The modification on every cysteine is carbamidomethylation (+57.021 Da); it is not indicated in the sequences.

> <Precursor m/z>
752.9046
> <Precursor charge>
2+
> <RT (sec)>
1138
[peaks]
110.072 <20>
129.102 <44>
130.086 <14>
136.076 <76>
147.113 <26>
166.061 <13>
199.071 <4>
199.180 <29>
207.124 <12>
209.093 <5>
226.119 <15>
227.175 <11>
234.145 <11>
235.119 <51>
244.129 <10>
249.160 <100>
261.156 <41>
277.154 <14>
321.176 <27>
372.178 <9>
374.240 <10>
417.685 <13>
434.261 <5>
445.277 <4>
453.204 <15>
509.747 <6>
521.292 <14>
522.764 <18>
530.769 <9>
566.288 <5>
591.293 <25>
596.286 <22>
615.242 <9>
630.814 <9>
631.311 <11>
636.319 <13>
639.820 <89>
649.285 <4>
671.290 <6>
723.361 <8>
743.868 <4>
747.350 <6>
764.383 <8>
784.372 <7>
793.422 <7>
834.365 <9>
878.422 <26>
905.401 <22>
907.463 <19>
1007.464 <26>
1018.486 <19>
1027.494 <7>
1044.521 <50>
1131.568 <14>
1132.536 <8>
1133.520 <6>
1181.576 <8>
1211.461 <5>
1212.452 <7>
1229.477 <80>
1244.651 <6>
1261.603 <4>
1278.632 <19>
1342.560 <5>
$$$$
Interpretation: IIPHHNYNAAINK [99%]
Modified residues: none
Calculated mass: 1503.7946 Da
Precursor mass error: +0.0 ppm
Intensity explained: 54%
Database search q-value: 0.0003
Protein: Coagulation factor IX (F9, P00740)
Organism: Homo sapiens
Fragment assignments:
Imm-H	110.072
y1-H2O	129.102
y1-NH3	130.086
Imm-Y	136.076
y1	147.113
a2	199.180
int. PH-CO	207.124
b2	227.175
int. PH	235.119
y2-NH3	244.129
y2	261.156
int. PHH	372.178
y3	374.240
y4	445.277
y9^2+	522.764
b9^2+	530.769
b10^2+	566.288
y10^2+	591.293
y11-NH3^2+	631.311
y11^2+	639.820
int. PHHNY	649.285
y7	793.422
y8	907.463
y9-NH3	1027.494
y9	1044.521
b10	1131.568
y10	1181.576
b11	1244.651
y11-NH3	1261.603
y11	1278.632

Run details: Organisms in this study: Homo sapiens and Mycobacterium tuberculosis H37Rv. Peptides were produced with trypsin as the protease. Spectra were acquired on Q Exactive HF-X.